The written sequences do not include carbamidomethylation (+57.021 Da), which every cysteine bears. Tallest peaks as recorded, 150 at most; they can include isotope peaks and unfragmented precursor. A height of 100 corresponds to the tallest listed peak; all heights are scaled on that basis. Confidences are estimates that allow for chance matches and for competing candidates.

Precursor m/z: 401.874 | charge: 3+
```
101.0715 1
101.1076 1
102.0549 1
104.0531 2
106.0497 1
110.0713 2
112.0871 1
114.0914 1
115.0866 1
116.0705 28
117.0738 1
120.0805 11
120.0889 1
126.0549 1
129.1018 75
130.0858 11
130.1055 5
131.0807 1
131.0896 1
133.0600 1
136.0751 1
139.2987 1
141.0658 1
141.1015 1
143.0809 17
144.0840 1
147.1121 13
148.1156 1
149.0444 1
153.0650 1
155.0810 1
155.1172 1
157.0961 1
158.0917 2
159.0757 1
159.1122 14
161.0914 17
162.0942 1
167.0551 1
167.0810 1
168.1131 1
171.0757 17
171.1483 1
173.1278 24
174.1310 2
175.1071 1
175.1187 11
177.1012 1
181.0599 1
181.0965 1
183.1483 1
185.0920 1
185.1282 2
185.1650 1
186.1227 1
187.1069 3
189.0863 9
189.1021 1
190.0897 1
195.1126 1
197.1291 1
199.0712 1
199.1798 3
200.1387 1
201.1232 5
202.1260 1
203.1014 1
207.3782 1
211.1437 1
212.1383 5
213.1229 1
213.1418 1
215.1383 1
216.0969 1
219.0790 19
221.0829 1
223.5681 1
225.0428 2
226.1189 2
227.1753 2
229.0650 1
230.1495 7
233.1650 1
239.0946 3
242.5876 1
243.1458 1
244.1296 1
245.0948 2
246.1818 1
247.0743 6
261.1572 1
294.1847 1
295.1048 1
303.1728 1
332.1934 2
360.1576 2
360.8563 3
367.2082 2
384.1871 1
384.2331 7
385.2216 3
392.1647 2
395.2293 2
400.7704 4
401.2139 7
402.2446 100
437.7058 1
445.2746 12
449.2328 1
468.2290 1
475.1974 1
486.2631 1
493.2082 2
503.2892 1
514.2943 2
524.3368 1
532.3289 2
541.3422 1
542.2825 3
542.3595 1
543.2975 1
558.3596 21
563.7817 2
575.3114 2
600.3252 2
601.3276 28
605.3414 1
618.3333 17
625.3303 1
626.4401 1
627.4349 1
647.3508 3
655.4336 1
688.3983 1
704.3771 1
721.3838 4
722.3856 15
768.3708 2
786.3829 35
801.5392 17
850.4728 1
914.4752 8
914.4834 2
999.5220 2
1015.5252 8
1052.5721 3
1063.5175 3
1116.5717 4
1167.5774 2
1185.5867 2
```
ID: STTKPM[+15.9949]FTFK (confidence 99%)
Mods: oxidation on M6
Calculated monoisotopic mass: 1202.6005 Da
Share of listed intensity explained: 33%
Protein's organism: Homo sapiens
Order taken from the database: P5-F7, T8-F9
Peaks accounted for: 101.1076 immonium K | 104.0531 immonium M | 120.0805 immonium F | 129.1018 y1-H2O+ | 130.0858 y1-NH3+ | 130.1055 y1-H2O+ iso1 | 131.0896 y1-NH3+ iso1 | 147.1121 y1+ | 148.1156 y1+ iso1 | 161.0914 a2+ | 162.0942 a2+ iso1 | 171.0757 b2-H2O+ | 189.0863 b2+ | 190.0897 b2+ iso1 | 392.1647 internal PM[+15.9949]F | 395.2293 y3+ | 449.2328 y7-NH3++ | 493.2082 internal PM[+15.9949]FT | 625.3303 y5-CH4SO+ | 722.3856 y6-CH4SO+ | 768.3708 y6-H2O+ | 786.3829 y6+ | 914.4834 y7+ | 1015.5252 y8+ | 1052.5721 y9-CH4SO+ | 1116.5717 y9+

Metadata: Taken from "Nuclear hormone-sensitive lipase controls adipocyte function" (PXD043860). Taxonomy: Homo sapiens. Digest: trypsin. Acquired on Q Exactive. Note that fragments of known charge are reported as if singly charged.